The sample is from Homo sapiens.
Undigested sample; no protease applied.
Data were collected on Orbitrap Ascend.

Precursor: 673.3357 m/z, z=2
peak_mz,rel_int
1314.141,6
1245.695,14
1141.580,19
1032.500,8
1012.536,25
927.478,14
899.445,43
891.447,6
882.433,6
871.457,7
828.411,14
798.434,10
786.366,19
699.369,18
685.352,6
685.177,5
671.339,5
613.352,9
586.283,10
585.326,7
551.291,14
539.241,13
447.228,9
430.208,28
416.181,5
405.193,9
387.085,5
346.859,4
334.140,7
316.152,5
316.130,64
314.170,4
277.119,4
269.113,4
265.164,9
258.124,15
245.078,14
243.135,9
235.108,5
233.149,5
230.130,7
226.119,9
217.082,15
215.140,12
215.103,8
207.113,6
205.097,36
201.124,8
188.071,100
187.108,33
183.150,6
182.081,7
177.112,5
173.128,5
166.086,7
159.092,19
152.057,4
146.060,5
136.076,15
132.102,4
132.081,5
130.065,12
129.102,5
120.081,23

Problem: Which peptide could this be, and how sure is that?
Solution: DVVNKDDIIEW (99%)

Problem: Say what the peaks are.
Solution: 205.097 is y1 | 334.140 is y2 | 447.228 is y3 | 1032.500 is y8 | 215.103 is b2 | 314.170 is b3 | 671.339 is b6 | 786.366 is b7 | 899.445 is b8 | 1012.536 is b9 | 1141.580 is b10 | 316.130 is y2-H2O | 882.433 is b8-NH3 | 187.108 is a2 | 871.457 is a8 | 159.092 is W immonium

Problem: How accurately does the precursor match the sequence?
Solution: Using the theoretical m/z of 673.3353, one obtains an error of +0.5 ppm.